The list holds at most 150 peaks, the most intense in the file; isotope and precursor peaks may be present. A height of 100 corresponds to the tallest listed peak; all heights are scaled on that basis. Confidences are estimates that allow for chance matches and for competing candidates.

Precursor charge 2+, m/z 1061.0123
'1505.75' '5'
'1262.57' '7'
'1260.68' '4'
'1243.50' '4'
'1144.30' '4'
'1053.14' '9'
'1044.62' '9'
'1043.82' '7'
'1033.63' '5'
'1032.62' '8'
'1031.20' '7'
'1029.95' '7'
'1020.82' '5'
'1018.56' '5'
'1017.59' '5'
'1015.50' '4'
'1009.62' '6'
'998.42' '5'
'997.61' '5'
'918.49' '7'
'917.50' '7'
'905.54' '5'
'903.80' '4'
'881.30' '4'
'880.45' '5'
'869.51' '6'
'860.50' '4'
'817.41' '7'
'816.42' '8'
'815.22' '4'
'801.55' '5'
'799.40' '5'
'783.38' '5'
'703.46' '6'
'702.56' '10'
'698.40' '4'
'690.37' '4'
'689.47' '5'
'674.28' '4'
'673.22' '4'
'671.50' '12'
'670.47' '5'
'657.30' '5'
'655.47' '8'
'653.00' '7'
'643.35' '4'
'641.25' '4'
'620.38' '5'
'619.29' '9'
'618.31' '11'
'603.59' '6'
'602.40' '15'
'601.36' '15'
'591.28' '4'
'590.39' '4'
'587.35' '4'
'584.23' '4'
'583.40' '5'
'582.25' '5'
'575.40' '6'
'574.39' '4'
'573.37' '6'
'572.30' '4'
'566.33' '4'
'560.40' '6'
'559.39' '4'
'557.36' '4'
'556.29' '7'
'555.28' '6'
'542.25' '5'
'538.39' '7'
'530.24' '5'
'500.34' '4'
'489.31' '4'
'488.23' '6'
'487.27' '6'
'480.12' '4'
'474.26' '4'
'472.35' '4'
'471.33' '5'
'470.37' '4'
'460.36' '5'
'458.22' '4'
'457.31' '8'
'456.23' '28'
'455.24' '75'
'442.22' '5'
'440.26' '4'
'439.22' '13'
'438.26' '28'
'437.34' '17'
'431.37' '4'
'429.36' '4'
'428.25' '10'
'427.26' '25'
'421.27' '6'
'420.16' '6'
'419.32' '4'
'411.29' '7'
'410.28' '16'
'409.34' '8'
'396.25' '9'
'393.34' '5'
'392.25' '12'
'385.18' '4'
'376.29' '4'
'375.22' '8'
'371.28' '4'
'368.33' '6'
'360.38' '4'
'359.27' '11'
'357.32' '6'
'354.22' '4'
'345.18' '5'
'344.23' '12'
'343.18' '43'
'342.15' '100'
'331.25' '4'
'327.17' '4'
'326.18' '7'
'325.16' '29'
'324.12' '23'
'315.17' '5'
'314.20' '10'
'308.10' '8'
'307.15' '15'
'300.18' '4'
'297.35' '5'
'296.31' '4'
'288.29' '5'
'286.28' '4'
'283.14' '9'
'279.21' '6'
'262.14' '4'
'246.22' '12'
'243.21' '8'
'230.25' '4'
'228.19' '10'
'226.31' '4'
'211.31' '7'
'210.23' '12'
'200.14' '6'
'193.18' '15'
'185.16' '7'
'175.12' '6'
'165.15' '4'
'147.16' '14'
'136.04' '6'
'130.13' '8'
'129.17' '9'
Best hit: (+42.01)-QGNLYAGDTQNTNTNQLVK (fairly confident)
Mass error: -1.6 ppm
Observed mass: 2120.010 Da
Annotated peaks: 129.17 y1-H2O, 136.04 Y immonium, 147.16 y1, 200.14 a2, 210.23 b2-H2O, 228.19 b2 or y2-H2O, 246.22 y2, 314.20 a3, 324.12 b3-H2O, 325.16 b3-NH3, 342.15 b3, 359.27 y3, 360.38 y3 M+1, 427.26 a4, 437.34 b4-H2O, 438.26 b4-NH3, 455.24 b4, 456.23 b4 M+1, 487.27 y4, 590.39 a5, 601.36 y5, 618.31 b5, 689.47 b6, 702.56 y6, 799.40 y7-NH3, 816.42 y7, 917.50 y8, 1260.68 y11

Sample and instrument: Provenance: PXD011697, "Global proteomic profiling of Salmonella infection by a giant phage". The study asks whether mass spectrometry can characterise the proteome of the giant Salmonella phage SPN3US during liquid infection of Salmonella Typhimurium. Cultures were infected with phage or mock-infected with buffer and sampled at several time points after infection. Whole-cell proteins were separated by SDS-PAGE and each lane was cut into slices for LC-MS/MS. Conditions of this sample: organism: Salmonella enterica serovar Typhimurium; material: cells; medium: M9CA medium with glucose. Proteolytic enzyme: trypsin. Instrument used: Orbitrap Fusion Lumos. The fragment scans are low resolution (about ±0.5 m/z).